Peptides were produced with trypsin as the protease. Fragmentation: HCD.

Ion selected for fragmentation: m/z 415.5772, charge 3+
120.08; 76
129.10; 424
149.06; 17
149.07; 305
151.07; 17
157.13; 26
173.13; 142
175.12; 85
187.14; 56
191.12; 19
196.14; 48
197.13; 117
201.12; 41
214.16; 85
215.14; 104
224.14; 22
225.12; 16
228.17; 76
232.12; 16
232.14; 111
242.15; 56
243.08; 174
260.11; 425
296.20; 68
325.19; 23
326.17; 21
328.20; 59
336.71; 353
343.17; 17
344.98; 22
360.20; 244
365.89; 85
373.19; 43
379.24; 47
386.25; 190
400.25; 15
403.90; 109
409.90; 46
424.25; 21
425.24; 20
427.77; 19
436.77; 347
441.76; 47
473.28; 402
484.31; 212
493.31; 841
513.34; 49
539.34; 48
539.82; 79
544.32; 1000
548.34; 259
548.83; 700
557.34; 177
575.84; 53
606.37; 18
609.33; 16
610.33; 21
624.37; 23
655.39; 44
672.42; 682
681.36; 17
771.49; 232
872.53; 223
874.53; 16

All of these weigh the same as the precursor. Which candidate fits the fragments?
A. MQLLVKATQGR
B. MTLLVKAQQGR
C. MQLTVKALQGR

C, that is, MQLTVKALQGR. Matched b and y ions per candidate: 9 for A, 5 for B and 15 for C.

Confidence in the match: 0.99
Interpreted peaks:
int(TV-CO): 173.13
y1: 175.12
int(LT-CO): 187.14
int(LT-H2O): 197.13
int(TV): 201.12
int(QL-CO): 214.16
int(LT): 215.14
int(VK): 228.17
a2: 232.12
y2: 232.14
int(QL): 242.15
b2-NH3: 243.08
b2: 260.11
y6-NH3^2+: 328.20
y6^2+: 336.71
y3: 360.20
b3: 373.19
y7^2+: 386.25
int(TVKA): 400.25
prec-NH3^3+: 409.90
y8-H2O^2+: 427.77
y8^2+: 436.77
y4: 473.28
y9-H2O^2+: 484.31
y9^2+: 493.31
y5: 544.32
y10-H2O^2+: 548.34
y10-NH3^2+: 548.83
y10^2+: 557.34
y6-NH3: 655.39
y6: 672.42
y7: 771.49
y8: 872.53